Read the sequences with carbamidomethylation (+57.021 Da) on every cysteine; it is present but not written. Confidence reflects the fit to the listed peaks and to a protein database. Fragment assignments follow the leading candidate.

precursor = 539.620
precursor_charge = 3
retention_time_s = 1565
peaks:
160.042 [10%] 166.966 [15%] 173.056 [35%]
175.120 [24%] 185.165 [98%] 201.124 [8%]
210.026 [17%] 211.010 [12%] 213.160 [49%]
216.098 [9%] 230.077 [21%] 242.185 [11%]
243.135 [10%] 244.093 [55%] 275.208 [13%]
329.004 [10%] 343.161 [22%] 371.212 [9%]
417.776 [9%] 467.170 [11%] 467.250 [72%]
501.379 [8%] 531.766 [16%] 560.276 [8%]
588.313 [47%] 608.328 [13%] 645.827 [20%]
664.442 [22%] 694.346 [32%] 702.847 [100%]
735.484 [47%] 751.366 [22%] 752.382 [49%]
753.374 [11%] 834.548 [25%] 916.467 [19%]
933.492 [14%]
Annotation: 175.120 y1 +R, 608.328 y4 +NYR, 933.492 y7 +PLD, 467.250 y7(2+), 531.766 y8(2+) +E, 588.313 y9(2+) +L, 645.827 y10(2+) +D, 702.847 y11(2+) +N, 752.382 y12(2+) +V, 213.160 b2 +IV, 916.467 y7-NH3, 185.165 a2, 230.077 internal ND, 243.135 internal LE
Ranked matches:
#1 IVNDLEPLDNYRR	99%
Mods: none
Formula: C70H113N21O23
Calculated mass: 1615.8318 Da
Bond coverage: 8 of 12
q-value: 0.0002
Residues the ladder does not order: P7-D9, N10-R12
Likely co-fragmented peptide: DGAVAYLLKK, 2+, precursor 539.32. Ions: 173.056 b2, 244.093 b3, 275.208 y2, 343.161 b4, 501.379 y4, 664.442 y5, 834.548 y7

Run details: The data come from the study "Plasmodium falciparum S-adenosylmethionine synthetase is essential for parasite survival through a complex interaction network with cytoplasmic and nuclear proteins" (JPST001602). Peptides were produced with trypsin as the protease. Peptides were fragmented with HCD.